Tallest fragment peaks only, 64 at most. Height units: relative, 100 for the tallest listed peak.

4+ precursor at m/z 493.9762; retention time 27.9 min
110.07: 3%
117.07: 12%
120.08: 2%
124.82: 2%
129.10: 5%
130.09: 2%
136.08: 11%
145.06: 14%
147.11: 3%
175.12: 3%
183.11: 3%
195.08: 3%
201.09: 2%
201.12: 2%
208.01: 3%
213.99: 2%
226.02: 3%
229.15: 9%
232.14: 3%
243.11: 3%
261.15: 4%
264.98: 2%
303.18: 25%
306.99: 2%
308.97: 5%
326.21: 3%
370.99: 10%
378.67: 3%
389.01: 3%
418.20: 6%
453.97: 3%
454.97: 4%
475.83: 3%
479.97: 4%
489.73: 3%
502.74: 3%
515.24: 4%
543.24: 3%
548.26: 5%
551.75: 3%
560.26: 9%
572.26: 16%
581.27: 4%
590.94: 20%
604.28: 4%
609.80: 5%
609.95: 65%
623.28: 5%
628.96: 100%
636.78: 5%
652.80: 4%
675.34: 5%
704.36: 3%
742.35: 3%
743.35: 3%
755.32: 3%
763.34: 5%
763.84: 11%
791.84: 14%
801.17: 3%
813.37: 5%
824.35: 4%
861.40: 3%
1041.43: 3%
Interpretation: SGGQVRDEYRQDYDAGR isolated at M+1
How sure: probable, 90%
Alternative assignments: n/a
Mods: none
Chemical formula: C80H122N28O31
Calculated mass: 1970.8831 Da
Explained intensity: 66%
Bonds covered: 13 of 16
Source protein: Nuclear cap-binding protein subunit 2 (NCBP2, P52298)
Taxon: Homo sapiens
Neutral mass: 1971.876 Da (M+1 peak)
Ions assigned: 628.96 = y16^3, 609.95 = y15^3, 303.18 = y3, 590.94 = y14^3, 572.26 = y9^2, 145.06 = b2, 117.07 = a2, 763.84 = y12-17^2, 136.08 = Imm-Y, 418.20 = y4, 636.78 = y10^2, 548.26 = y13^3, 763.34 = y12-18^2, 813.37 = y13-17^2, 515.24 = y12^3, 581.27 = y5, 824.35 = y7, 232.14 = y2, 175.12 = y1, 243.11 = GGQ internal

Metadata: The sample under study is from Homo sapiens. The digestion used trypsin. Precursors were fragmented using HCD.